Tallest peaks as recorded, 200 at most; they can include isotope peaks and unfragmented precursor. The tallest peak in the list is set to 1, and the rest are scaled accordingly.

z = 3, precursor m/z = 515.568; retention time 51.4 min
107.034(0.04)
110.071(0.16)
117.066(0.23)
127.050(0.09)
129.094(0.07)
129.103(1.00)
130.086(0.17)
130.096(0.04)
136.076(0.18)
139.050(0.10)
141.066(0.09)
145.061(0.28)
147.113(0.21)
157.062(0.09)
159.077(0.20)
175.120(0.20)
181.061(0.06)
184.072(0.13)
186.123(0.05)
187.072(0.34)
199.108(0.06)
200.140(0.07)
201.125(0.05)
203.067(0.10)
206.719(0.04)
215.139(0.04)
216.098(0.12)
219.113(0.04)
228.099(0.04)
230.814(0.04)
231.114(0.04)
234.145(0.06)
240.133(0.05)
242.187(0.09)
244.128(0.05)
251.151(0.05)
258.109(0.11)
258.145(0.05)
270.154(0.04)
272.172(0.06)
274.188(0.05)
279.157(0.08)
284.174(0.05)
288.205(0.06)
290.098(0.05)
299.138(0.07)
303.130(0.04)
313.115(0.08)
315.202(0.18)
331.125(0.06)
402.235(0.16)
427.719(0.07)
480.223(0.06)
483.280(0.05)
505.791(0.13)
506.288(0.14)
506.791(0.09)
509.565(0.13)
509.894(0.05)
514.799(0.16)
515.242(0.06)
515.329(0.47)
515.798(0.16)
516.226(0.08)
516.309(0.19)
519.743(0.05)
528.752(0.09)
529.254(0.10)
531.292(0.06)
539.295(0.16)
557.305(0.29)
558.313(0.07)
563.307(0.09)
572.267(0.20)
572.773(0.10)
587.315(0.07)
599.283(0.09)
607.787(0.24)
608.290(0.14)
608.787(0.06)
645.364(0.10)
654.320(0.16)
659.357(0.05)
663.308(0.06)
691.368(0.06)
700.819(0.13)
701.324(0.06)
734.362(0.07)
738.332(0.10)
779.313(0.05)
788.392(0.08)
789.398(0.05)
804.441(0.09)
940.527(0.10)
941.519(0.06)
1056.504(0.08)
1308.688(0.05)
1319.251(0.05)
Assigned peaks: 110.071: immonium H; 117.066: a2; 127.050: b2-H2O; 129.103: y1-H2O; 130.086: y1-NH3; 145.061: b2; 147.113: y1; 184.072: b3-H2O; 200.140: y2-H2O; 201.125: y2-NH3; 258.109: internal GEA; 270.154: y5++; 290.098: internal SSD; 303.130: a4; 313.115: b4-H2O; 315.202: y3; 331.125: b4; 402.235: y4; 427.719: y8++; 509.565: prec-H2O+++; 519.743: y10-H2O++; 528.752: y10++; 529.254: y10++ isotope; 539.295: y5; 572.267: y11++; 572.773: y11++ isotope; 607.787: y12++; 608.290: y12++ isotope; 608.787: y12++ 2nd isotope; 654.320: y6; 663.308: y13-H2O++; 700.819: y14++; 701.324: y14++ isotope; 1056.504: y10
What it could be: {"GSGEASSDSIDHSPAK": "99%"}
Elemental formula: C61H97N19O28
Share of listed intensity explained: 46%
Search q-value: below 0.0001
Precursor neutral mass: 1543.682 Da
Residues whose order the peaks leave open: G1-S2, G3-E4, S7-D8, S9-I10, P14-A15

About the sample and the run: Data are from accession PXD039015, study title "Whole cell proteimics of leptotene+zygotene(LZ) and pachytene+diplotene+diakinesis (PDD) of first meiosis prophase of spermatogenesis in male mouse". The sample material stems from Mus musculus. Digested with trypsin. Setup: Q Exactive Plus, HCD.